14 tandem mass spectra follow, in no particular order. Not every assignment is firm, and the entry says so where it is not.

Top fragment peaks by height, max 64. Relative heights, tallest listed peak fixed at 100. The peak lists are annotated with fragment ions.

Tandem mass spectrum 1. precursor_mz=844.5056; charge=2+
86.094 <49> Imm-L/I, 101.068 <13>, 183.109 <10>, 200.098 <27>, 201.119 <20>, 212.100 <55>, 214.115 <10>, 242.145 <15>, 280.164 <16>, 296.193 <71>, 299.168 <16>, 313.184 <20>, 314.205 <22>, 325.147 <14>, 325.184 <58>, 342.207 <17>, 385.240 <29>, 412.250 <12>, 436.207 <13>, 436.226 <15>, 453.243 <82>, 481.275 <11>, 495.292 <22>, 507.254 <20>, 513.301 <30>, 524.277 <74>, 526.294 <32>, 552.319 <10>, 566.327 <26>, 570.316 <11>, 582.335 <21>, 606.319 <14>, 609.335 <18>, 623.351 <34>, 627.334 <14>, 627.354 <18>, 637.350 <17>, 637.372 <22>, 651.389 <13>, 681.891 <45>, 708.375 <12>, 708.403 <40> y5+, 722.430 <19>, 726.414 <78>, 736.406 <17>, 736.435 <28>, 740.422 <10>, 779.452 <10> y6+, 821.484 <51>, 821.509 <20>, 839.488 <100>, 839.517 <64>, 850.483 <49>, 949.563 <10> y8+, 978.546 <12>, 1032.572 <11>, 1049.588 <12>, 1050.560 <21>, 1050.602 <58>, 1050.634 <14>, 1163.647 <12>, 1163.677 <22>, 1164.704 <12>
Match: VSIAVLRGLAYLREK, probability 0.55
Neutral mass: 1686.997 Da

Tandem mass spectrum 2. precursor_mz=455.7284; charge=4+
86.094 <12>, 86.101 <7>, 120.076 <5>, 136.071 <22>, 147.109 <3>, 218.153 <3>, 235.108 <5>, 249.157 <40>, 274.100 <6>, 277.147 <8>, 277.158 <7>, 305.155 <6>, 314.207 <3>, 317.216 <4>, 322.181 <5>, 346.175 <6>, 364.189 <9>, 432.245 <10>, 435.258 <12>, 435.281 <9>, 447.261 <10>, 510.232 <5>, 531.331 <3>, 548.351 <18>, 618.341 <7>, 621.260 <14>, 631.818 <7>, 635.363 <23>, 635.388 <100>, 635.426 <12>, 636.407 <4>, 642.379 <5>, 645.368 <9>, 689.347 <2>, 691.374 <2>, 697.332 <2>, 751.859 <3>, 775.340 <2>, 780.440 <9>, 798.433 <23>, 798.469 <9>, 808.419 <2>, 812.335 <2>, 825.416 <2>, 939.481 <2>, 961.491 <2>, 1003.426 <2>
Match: none found
Neutral mass: 1818.884 Da

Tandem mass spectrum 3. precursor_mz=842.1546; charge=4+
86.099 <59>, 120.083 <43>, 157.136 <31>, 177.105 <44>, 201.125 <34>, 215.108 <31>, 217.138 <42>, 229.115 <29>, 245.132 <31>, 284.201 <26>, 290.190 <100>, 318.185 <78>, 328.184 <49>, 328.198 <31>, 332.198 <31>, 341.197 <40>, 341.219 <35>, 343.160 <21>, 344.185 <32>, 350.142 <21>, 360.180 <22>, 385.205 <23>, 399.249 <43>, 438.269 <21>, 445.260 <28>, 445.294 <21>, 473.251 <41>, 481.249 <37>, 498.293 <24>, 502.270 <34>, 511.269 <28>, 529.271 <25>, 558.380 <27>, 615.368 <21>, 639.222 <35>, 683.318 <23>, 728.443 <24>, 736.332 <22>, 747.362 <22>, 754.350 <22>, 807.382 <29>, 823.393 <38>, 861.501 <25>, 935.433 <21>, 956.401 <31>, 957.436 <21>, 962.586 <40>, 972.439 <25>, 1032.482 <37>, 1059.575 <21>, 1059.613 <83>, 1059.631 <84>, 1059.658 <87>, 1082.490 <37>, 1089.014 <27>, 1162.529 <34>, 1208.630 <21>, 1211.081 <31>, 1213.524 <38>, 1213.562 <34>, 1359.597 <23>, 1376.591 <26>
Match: unassigned
Neutral mass: 3364.589 Da

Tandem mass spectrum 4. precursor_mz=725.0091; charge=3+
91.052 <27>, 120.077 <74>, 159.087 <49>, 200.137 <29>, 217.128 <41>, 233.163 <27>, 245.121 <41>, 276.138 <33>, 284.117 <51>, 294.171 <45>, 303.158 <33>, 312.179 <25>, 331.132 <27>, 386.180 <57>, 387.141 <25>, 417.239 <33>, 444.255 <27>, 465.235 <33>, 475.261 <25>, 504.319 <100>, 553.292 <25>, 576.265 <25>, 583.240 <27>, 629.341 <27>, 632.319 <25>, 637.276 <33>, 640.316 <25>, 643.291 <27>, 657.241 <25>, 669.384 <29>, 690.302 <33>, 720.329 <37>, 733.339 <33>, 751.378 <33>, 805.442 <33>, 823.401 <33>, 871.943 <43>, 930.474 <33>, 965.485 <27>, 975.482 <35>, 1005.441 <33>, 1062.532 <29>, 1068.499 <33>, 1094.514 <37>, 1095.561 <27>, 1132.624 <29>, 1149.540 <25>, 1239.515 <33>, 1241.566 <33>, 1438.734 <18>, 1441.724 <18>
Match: none found
Neutral mass: 2172.005 Da

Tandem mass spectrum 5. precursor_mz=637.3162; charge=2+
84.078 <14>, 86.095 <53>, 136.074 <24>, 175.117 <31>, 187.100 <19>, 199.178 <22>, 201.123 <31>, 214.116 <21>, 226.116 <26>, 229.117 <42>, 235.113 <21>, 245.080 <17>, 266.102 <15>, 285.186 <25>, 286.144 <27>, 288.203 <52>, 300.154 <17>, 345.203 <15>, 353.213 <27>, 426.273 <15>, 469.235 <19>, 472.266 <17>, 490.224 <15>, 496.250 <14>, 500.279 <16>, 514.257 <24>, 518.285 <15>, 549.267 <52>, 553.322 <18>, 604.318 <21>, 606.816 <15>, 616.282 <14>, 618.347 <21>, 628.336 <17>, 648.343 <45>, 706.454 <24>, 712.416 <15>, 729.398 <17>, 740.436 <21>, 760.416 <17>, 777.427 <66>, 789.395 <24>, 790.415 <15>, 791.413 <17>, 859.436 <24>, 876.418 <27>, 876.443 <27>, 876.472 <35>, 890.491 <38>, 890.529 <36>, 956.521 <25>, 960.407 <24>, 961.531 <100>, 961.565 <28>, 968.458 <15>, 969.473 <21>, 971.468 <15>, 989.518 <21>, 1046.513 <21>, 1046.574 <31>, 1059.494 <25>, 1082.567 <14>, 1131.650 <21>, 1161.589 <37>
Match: unidentified
Neutral mass: 1272.618 Da

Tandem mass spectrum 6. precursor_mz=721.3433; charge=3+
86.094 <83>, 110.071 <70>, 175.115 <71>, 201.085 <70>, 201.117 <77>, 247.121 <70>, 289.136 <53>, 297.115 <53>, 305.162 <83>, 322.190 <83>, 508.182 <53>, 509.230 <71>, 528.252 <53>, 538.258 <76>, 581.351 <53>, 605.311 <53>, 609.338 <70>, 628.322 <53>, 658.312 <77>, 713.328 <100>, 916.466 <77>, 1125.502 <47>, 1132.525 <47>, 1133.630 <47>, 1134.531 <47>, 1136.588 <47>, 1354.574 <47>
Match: none found
Neutral mass: 2161.008 Da

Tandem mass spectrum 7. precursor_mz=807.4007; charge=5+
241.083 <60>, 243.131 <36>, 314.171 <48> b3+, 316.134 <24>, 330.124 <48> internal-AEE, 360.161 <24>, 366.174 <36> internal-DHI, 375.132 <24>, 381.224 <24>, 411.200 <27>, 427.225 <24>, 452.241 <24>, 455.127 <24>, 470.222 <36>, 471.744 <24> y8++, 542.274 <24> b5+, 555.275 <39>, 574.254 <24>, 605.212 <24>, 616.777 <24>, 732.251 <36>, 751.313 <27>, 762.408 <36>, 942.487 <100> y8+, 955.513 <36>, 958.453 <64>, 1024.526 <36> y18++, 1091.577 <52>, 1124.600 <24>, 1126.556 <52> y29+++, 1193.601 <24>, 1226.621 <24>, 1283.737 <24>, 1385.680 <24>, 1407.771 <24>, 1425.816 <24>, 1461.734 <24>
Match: IAEEVNC[+57.0215]LLAC[+57.0215]RDDNLVSQLVHSLNQVSTDHIELK, probability 0.60
Neutral mass: 4031.967 Da

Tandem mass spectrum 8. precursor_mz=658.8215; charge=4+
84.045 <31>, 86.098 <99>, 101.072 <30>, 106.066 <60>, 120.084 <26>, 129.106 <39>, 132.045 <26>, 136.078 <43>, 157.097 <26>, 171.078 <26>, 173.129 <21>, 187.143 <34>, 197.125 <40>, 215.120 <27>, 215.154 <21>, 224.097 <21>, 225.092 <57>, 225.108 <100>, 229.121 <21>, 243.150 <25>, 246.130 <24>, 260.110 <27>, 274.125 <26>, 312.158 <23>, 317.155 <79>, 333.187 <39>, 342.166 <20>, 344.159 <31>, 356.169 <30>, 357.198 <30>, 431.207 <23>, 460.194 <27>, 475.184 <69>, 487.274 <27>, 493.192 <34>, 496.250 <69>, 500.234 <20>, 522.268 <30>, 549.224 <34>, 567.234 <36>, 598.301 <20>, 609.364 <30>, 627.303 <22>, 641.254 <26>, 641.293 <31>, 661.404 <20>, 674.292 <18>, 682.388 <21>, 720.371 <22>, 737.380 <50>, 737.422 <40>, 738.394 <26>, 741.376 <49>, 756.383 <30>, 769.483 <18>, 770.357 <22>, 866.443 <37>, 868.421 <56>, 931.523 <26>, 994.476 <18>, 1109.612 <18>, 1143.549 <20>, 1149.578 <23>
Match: none found
Neutral mass: 2631.257 Da

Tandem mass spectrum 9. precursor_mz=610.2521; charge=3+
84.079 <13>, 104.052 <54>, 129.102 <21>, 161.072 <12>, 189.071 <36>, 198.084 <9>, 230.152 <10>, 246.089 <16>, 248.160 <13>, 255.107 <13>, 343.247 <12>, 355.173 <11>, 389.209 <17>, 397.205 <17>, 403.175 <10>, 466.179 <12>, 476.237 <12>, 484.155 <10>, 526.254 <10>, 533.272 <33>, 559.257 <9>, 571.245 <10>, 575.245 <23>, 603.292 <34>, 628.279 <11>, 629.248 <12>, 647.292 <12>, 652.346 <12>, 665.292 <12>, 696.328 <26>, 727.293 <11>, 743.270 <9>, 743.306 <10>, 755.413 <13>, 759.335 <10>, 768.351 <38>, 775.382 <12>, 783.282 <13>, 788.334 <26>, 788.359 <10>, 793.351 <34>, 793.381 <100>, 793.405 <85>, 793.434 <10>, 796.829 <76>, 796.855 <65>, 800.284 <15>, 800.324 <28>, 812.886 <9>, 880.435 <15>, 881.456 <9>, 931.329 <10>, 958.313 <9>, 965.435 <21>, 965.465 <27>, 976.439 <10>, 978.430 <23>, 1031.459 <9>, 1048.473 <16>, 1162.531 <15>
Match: unidentified
Neutral mass: 1827.734 Da

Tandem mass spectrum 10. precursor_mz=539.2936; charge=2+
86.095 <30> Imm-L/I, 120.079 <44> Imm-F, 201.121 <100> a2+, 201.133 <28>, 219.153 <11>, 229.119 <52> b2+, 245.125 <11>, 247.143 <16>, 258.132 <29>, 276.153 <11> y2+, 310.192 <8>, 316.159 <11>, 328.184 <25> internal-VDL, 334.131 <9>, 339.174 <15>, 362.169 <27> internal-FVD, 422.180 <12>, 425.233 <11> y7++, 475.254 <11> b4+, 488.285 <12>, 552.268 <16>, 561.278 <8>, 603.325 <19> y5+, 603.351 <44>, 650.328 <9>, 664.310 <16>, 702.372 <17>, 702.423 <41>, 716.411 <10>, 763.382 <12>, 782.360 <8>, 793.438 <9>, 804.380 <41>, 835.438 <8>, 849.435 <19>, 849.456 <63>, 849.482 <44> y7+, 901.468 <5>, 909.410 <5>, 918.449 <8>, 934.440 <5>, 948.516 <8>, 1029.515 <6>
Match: DLFVDLVEK, probability 0.25 or FVDLTPMVR, probability 0.25
The evidence is split between these peptides.
Neutral mass: 1076.573 Da

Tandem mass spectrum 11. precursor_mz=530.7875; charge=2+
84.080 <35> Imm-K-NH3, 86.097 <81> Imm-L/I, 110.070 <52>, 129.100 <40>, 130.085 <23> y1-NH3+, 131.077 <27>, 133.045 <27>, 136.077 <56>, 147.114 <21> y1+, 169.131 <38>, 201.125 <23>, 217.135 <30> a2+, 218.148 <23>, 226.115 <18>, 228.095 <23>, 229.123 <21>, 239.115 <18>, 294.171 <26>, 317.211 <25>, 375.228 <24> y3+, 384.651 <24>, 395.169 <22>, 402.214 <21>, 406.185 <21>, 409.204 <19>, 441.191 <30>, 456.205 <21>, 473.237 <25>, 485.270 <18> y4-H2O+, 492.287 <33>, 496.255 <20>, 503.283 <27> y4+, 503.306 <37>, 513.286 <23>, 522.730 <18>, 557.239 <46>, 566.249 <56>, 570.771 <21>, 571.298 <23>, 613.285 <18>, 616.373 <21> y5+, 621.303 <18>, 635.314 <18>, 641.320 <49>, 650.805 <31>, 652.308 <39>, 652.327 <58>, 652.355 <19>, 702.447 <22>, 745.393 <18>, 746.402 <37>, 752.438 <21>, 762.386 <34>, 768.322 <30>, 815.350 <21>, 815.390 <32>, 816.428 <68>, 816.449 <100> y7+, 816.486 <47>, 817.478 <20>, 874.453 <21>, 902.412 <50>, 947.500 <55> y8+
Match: LMAEIQDLK, probability 0.90
Formula: C46H81N11O15S; Intensity explained: 22%; Neutral mass: 1059.560 Da

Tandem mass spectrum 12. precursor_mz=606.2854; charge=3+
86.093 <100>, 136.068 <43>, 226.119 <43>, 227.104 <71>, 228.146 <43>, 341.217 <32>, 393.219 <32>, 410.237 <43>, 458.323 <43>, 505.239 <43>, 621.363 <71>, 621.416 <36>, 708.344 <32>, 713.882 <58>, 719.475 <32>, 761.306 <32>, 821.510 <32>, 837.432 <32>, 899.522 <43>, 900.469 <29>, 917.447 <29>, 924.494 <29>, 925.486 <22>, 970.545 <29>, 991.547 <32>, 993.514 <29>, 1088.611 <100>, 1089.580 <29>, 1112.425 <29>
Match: unassigned
Neutral mass: 1815.834 Da

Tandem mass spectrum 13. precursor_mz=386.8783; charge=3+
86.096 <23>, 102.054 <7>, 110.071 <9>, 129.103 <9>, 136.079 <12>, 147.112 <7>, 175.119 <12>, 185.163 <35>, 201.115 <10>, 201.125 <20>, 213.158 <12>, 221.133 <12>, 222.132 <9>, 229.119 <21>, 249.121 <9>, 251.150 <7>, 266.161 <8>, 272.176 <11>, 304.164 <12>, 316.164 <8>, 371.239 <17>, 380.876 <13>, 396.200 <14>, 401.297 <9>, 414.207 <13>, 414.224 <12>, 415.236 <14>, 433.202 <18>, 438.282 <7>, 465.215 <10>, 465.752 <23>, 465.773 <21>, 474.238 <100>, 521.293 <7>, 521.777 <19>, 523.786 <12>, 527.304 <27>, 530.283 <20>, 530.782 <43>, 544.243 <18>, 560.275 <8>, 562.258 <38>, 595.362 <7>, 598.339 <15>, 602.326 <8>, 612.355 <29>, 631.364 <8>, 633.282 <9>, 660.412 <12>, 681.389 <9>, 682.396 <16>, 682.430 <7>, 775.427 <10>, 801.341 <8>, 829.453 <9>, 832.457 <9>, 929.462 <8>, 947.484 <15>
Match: unassigned
Neutral mass: 1157.613 Da

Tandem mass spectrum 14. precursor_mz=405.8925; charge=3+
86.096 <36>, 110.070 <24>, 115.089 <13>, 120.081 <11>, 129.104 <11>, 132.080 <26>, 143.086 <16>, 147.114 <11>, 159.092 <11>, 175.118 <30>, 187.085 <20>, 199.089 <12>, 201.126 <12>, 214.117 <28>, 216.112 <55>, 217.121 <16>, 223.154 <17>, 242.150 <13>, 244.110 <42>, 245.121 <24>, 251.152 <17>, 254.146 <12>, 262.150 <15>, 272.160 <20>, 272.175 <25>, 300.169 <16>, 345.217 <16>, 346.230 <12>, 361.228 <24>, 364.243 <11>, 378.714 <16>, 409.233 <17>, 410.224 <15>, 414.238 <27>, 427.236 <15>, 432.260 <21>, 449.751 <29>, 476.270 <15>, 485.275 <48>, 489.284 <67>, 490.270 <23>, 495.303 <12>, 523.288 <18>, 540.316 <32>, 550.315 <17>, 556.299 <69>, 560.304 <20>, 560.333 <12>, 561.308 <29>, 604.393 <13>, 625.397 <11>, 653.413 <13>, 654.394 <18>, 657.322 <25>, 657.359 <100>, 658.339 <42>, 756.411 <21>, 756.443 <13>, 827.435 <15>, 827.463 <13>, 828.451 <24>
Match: no confident match
Neutral mass: 1214.656 Da

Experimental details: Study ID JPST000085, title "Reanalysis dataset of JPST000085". Sample organism: Homo sapiens. Proteolysis: trypsin. Instrument: TripleTOF 5600.